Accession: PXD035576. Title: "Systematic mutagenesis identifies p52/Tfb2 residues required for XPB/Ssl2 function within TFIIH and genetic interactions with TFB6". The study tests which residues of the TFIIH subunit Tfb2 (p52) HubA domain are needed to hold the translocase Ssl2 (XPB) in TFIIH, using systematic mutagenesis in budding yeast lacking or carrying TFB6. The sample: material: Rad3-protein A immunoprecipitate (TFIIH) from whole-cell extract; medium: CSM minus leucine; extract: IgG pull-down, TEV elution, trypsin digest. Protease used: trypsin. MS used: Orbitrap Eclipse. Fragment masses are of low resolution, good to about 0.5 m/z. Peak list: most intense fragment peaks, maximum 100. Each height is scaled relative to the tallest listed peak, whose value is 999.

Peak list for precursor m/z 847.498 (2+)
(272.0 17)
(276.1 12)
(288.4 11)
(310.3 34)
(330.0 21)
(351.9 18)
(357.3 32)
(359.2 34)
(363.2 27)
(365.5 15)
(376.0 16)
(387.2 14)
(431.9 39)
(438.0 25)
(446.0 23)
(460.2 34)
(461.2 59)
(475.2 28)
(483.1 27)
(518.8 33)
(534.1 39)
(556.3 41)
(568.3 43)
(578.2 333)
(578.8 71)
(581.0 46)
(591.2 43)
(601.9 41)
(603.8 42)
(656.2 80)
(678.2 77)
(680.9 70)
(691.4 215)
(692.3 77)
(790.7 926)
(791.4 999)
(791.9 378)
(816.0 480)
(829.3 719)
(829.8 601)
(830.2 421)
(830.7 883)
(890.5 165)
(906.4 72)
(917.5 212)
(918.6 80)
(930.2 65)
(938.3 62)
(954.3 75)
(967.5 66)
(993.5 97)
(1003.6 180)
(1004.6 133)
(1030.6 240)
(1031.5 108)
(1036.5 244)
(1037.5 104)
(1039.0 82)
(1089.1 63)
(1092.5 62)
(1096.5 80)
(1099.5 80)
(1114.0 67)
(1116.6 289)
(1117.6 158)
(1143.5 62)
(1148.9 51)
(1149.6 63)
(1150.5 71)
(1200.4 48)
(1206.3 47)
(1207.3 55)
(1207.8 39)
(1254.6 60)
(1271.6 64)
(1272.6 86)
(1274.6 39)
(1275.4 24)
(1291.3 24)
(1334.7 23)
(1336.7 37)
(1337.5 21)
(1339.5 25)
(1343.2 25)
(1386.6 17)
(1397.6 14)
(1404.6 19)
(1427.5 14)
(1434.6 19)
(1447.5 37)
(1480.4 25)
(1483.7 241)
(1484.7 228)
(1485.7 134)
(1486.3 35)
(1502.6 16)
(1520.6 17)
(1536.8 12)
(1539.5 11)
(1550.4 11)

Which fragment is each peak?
{"y5": 578.2, "y6": 691.4, "y8": 917.5, "y9": 1030.6, "y13": 1483.7, "y14^2+": 791.4, "b8": 890.5, "b9": 1003.6, "b10": 1116.6, "b5-17": 534.1, "y6 13C": 692.3, "y8 13C": 918.6, "b9 13C": 1004.6, "y9 13C": 1031.5, "b10 13C": 1117.6, "y13 13C": 1484.7}

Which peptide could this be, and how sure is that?
IPPDQLLILLPYGNK
How sure: 99%

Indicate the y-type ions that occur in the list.
y5, y6, y8, y9, y13 and y14.